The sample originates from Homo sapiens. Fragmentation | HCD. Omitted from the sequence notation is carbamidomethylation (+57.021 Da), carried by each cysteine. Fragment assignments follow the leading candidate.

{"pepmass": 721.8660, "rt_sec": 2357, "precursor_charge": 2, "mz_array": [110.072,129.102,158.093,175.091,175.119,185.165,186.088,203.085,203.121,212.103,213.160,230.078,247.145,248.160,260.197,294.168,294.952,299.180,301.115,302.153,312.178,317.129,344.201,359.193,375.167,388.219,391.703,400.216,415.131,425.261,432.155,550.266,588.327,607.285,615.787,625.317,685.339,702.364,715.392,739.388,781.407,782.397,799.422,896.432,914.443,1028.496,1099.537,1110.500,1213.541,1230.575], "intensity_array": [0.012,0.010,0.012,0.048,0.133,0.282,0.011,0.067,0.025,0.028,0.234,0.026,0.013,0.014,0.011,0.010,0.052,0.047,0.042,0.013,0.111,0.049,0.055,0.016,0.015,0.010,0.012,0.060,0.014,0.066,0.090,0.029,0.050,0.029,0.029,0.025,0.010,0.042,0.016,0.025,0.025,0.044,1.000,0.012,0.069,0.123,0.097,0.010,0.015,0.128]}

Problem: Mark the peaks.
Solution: y1 (175.119), y2 (312.178), y3 (425.261), y4 (588.327), y5 (702.364), y6 (799.422), y6(2+) (400.216), y7 (914.443), y8 (1028.496), y9 (1099.537), y9(2+) (550.266), y10 (1230.575), y10(2+) (615.787), b2 (213.160), b3 (344.201), y1-NH3 (158.093), y2-H2O (294.168), y5-NH3 (685.339), y6-NH3 (782.397), y6-NH3(2+) (391.703), y7-H2O (896.432), y10-NH3 (1213.541), y10-NH3(2+) (607.285), a2 (185.165), internal MA-CO (175.091), internal AN (186.088), internal MA (203.085), internal PN (212.103), internal ND (230.078), internal AND (301.115), internal VMA (302.153), internal MAN (317.129), internal PNY (375.167), internal MAND (432.155), Imm-H (110.072)

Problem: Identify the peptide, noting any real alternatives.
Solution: LVMANDPNYLHR (prob. 0.99)

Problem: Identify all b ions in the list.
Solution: b2 and b3.

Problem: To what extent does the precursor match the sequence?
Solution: Theory gives m/z 721.8641; the error is then +2.7 ppm.

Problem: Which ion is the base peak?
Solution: The ion y6 accounts for m/z 799.422: the last 6 residues (PNYLHR), charge 1+.

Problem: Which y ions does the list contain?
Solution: y1, y2, y3, y4, y5, y6, y7, y8, y9 and y10.